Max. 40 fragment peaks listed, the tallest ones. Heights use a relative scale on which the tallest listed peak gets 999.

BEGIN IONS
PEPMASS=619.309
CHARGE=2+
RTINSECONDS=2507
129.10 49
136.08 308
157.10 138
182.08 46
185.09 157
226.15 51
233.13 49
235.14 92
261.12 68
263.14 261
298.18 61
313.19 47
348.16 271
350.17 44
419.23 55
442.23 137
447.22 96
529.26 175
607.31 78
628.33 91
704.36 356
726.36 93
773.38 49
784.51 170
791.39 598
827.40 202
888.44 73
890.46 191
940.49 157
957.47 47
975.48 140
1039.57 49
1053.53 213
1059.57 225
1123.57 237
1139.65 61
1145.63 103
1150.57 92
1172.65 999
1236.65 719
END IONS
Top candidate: SPYVSPKESPF
Confidence: very strong, 99%
Molecular formula: C58H84N12O18; Backbone bonds with an ion: 8 of 10; Source protein: Transferrin receptor protein 1 (TFRC, P02786); Neutral mass: 1236.603 Da
Ion assignments:
  136.08 Y immonium
  157.10 a2
  185.09 b2
  226.15 internal PK
  233.13 internal PY-28
  261.12 internal PY
  263.14 y2
  313.19 internal SPK
  348.16 b3
  350.17 y3
  419.23 a4
  442.23 internal SPKE
  447.22 b4
  607.31 y5
  704.36 y6
  773.38 y7-18
  791.39 y7
  888.44 b8
  890.46 y8
  957.47 b9-18
  975.48 b9
  1053.53 y9
  1150.57 y10

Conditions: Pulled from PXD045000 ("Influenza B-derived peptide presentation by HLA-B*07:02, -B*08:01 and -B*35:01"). Derived from Homo sapiens. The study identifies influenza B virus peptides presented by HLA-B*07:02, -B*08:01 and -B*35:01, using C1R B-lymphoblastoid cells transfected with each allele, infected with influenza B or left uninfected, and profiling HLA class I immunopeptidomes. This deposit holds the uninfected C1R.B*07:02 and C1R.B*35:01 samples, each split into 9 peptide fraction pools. Recorded for this sample: strain: C1R.B*35:01; material: B-lymphoblastoid cells; genotype: transfected with HLA-B*35:01; treatment: uninfected; extract: HLA class I peptides immunopurified with W6/32 antibody; fraction: pool 6. No protease was used to prepare these peptides. The data come from Q Exactive.